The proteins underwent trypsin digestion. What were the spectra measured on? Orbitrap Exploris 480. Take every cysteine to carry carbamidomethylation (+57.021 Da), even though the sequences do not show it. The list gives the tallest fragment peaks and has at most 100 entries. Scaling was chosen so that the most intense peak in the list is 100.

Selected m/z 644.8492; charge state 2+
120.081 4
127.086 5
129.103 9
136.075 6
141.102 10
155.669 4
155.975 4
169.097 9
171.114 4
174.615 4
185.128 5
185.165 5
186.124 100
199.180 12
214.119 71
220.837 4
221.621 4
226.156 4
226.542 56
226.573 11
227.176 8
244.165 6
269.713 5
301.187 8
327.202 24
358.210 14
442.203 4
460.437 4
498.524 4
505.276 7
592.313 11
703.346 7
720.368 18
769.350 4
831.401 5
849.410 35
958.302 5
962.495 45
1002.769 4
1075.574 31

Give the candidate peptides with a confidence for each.
NVIIEQSFGGPK (confident)

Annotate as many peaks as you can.
120.081 immonium F, 129.103 y1-H2O, 186.124 a2, 199.180 internal II-CO, 214.119 b2, 226.156 y2-H2O, 227.176 internal II, 244.165 y2, 301.187 y3, 327.202 b3, 358.210 y4, 505.276 y5, 592.313 y6, 703.346 y7-NH3, 720.368 y7, 831.401 y8-H2O, 849.410 y8, 962.495 y9, 1075.574 y10

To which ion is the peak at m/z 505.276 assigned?
The peak at m/z 505.276 is assigned to y5, which represents the last 5 residues (FGGPK), charge 1+.